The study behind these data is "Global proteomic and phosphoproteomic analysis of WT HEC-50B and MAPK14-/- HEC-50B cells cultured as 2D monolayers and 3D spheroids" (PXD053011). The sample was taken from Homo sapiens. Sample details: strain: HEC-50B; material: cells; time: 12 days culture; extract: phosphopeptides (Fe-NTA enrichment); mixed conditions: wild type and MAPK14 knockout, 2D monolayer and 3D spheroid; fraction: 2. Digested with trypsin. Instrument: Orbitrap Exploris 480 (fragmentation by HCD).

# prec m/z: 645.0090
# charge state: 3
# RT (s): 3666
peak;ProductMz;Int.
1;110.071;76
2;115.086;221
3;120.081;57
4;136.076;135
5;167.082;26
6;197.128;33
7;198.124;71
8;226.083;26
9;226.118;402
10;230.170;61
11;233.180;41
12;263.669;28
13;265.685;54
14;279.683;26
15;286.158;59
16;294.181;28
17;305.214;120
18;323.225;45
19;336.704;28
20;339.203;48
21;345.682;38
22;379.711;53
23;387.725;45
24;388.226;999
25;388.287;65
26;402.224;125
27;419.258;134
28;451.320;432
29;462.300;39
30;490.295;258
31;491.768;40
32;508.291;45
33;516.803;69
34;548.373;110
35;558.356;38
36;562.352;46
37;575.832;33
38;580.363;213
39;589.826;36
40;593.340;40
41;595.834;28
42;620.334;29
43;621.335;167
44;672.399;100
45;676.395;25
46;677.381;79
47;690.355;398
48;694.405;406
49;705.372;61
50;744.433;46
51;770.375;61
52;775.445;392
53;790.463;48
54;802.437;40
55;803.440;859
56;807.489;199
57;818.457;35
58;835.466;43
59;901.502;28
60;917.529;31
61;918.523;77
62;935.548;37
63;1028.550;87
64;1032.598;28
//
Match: (tmtpro)-NAMS(ph)LPQLNEK(tmtpro) - 99%
PTMs: a TMTpro tag on the N-terminus, phosphorylation on S4 and a TMTpro tag on K11
Monoisotopic mass: 1932.0037 Da
Precursor mass error: +0.8 ppm
Backbone bonds with an ion: 9 of 10
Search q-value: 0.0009
Organism: Homo sapiens
Neutral mass: 1932.005 Da
Labelled peaks:
PQ-CO internal: 198.124
PQ internal: 226.118
cleaved tag: 305.214
LPQ internal: 339.203
b1: 419.258
y1: 451.320
a2: 462.300
b2: 490.295
y6-NH3++: 508.291
y6++: 516.803
y2-H2O: 562.352
y2: 580.363
a3: 593.340
b3: 621.335
y3-H2O: 676.395
y3-NH3: 677.381
b4-H3PO4: 690.355
y3: 694.405
y4-NH3: 790.463
b5-H3PO4: 803.440
y4: 807.489
y5-H2O: 917.529
y5-NH3: 918.523
y5: 935.548
b7-H3PO4: 1028.550
y6: 1032.598